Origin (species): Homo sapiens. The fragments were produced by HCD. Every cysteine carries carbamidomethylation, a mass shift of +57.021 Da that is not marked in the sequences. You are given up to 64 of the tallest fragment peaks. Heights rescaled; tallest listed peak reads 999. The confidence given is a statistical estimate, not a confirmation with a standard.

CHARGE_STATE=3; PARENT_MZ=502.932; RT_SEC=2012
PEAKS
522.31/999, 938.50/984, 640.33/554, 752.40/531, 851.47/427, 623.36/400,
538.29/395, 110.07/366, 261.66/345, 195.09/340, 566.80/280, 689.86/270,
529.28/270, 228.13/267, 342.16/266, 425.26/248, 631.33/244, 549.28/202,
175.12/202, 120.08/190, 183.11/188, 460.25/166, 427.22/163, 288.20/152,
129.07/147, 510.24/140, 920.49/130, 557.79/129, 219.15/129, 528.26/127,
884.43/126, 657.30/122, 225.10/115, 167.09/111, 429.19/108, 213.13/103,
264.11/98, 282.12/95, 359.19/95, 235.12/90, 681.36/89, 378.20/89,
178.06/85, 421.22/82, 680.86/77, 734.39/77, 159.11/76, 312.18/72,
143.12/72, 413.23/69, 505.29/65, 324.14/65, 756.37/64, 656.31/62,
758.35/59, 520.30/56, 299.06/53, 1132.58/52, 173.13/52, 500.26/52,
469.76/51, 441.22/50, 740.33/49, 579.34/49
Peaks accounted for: 175.12 (y1+); 288.20 (y2+); 425.26 (y3+); 213.13 (y3++); 522.31 (y4+); 261.66 (y4++); 623.36 (y5+); 312.18 (y5++); 752.40 (y6+); 851.47 (y7+); 938.50 (y8+); 469.76 (y8++); 538.29 (y9++); 1132.58 (y10+); 566.80 (y10++); 640.33 (y11++); 427.22 (y11+++); 689.86 (y12++); 460.25 (y12+++); 129.07 (b2+); 228.13 (b3+); 656.31 (b7+); 884.43 (b9+); 505.29 (y4-NH3+); 734.39 (y6-H2O+); 920.49 (y8-H2O+); 529.28 (y9-H2O++); 557.79 (y10-H2O++); 631.33 (y11-H2O++); 680.86 (y12-H2O++); 167.09 (internal-GH-CO); 195.09 (internal-GH); 225.10 (internal-HS); 235.12 (internal-PH); 264.11 (internal-GHS-H2O); 282.12 (internal-GHS); 342.16 (internal-FGH); 429.19 (internal-FGHS); 441.22 (internal-VFGH); 110.07 (H immonium); 120.08 (F immonium); 681.36 (y12-H2O++ isotope)
Possible peptides:
1. GAVFGHSVETPHIR (confident, 99%)
Backbone bonds with an ion: 12 of 13